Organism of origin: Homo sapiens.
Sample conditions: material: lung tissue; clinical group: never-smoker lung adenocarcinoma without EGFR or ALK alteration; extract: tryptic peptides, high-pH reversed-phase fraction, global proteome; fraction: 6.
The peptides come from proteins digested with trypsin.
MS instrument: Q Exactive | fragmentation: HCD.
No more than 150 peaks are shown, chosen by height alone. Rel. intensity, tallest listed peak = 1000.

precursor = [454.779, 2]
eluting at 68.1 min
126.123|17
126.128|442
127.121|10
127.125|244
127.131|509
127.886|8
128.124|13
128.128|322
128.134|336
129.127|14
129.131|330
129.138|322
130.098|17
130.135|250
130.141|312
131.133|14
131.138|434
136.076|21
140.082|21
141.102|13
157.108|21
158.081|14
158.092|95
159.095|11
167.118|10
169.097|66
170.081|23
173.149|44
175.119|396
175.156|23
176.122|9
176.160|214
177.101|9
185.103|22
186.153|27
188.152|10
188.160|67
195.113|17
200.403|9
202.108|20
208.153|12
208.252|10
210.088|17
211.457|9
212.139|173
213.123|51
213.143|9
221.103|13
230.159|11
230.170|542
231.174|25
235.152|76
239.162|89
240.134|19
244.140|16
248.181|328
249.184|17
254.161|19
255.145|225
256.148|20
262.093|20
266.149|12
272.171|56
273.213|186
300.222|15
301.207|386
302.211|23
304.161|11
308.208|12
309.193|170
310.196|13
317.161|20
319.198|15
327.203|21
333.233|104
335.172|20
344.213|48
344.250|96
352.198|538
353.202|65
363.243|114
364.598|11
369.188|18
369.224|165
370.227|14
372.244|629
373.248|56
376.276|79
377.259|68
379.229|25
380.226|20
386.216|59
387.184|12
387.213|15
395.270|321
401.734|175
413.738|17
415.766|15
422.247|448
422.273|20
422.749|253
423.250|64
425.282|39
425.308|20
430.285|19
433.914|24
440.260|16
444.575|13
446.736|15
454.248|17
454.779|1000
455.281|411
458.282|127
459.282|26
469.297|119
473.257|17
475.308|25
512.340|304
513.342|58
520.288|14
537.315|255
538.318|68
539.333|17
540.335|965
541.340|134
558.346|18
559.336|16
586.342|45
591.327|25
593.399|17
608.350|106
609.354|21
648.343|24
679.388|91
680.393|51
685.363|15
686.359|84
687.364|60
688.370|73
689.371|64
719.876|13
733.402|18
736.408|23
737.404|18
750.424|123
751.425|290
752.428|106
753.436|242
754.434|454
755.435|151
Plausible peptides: {"[TMT6plex]-AAPAPPR": 0.99}
PTMs: a TMT 6/10/11-plex tag on the N-terminus | Matched intensity: 68%
Annotated peaks: y1 at 175.119, y2 at 272.171, y3 at 369.224, y4 at 440.260, y5 at 537.315, y6 at 608.350, b1 at 301.207, b2 at 372.244, b3 at 469.297, b4 at 540.335, y1-H2O at 157.108, y1-NH3 at 158.092, y2-H2O at 254.161, y2-NH3 at 255.145, y3-NH3 at 352.198, y4-H2O at 422.247, y5-NH3 at 520.288, y6-NH3 at 591.327, a1 at 273.213, a2 at 344.250, a4 at 512.340, p^2 at 454.779, int(AP-CO) at 141.102, int(PP-CO) at 167.118, int(AP) at 169.097, int(PP) at 195.113, int(APA) at 240.134, int(PAP) at 266.149, tag ion at 230.170, reporter at 126.123, reporter at 126.128, reporter at 127.121, reporter at 127.125, reporter at 127.131, reporter at 128.124, reporter at 128.128, reporter at 128.134, reporter at 129.127, reporter at 129.131, reporter at 129.138, reporter at 130.135, reporter at 130.141, reporter at 131.133, reporter at 131.138, y1-NH3 iso1 at 159.095, y1 iso1 at 176.122, tag ion iso1 at 231.174, y2-NH3 iso1 at 256.148, b1 iso1 at 302.211, y3-NH3 iso1 at 353.202, y3 iso1 at 370.227, b2 iso1 at 373.248, y4-H2O iso1 at 423.250, p^2 iso1 at 455.281, a4 iso1 at 513.342, y5 iso1 at 538.318, b4 iso1 at 541.340, y6 iso1 at 609.354